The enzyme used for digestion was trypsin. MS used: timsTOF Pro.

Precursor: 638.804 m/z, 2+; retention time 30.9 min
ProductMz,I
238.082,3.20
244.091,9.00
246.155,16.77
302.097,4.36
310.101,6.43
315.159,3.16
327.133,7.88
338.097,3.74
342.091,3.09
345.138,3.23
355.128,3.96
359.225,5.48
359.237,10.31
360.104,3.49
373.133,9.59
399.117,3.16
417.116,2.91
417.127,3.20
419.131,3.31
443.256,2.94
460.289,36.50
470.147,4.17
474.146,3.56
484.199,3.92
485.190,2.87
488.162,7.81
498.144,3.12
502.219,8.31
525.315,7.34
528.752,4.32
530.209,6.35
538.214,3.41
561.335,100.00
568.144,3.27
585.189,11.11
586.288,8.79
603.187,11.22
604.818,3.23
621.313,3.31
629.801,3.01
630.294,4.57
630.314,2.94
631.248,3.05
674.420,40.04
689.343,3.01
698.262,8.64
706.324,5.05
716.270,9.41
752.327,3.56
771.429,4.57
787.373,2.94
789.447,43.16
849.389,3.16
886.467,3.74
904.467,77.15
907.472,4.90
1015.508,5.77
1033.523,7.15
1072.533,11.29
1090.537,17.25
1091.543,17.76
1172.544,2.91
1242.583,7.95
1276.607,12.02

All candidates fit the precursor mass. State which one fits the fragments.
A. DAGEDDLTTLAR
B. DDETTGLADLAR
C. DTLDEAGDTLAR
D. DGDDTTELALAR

A
b and y ion matches: 14 for A, 3 for B, 3 for C and 2 for D.

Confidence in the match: 99%
Fragment annotation:
m/z 244.091: b3
m/z 246.155: y2
m/z 302.097: internal GED
m/z 342.091: internal EDD-H2O
m/z 345.138: a4
m/z 355.128: b4-H2O
m/z 359.237: y3
m/z 360.104: internal EDD
m/z 373.133: b4
m/z 417.127: internal GEDD
m/z 443.256: y4-NH3
m/z 460.289: y4
m/z 470.147: b5-H2O
m/z 488.162: b5
m/z 561.335: y5
m/z 585.189: b6-H2O
m/z 603.187: b6
m/z 629.801: prec-H2O++
m/z 630.294: prec-NH3++
m/z 674.420: y6
m/z 698.262: b7-H2O
m/z 716.270: b7
m/z 771.429: y7-H2O
m/z 789.447: y7
m/z 886.467: y8-H2O
m/z 904.467: y8
m/z 1015.508: y9-H2O
m/z 1033.523: y9
m/z 1072.533: y10-H2O
m/z 1090.537: y10
m/z 1091.543: y10 13C